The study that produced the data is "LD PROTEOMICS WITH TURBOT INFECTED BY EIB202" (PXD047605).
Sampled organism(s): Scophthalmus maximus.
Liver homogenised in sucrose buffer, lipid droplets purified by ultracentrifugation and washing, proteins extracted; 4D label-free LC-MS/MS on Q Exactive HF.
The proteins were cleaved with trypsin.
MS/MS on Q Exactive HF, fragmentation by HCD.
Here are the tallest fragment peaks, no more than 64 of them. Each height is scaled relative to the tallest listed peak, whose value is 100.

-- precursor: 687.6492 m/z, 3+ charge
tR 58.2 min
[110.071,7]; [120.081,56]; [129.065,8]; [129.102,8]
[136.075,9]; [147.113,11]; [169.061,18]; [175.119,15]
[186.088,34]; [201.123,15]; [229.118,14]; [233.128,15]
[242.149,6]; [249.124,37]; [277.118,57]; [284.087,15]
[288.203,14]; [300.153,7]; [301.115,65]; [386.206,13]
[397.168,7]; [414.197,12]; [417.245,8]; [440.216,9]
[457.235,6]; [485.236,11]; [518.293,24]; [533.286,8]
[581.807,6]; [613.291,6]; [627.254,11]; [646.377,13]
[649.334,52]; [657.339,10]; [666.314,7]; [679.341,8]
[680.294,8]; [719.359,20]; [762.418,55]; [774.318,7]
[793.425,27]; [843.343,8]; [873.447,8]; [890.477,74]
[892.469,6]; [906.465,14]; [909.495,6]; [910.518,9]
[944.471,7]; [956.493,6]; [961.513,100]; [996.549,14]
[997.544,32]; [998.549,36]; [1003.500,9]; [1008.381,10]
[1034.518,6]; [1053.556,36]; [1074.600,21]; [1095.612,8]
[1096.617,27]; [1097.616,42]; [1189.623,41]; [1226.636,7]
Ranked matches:
1. HNIM[Oxidation]DFSM[Oxidation]PYFIQVMR (99%)
Modified residues: oxidation on M4 and oxidation on M8 | Molecular formula: C92H137N23O25S3 | Precursor error: -2.9 ppm | Explained intensity: 17% | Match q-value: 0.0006
Fragment annotation: Imm-F at 120.081, y8 at 1053.556, y6 at 793.425, y1 at 175.119, y5 at 646.377, b5 at 627.254, b8 at 1008.381, Imm-Y at 136.075, y4 at 533.286, b7-H2O at 843.343, b6 at 774.318, Imm-H at 110.071, precursor-CH4SO 3+ at 666.314, y7 at 956.493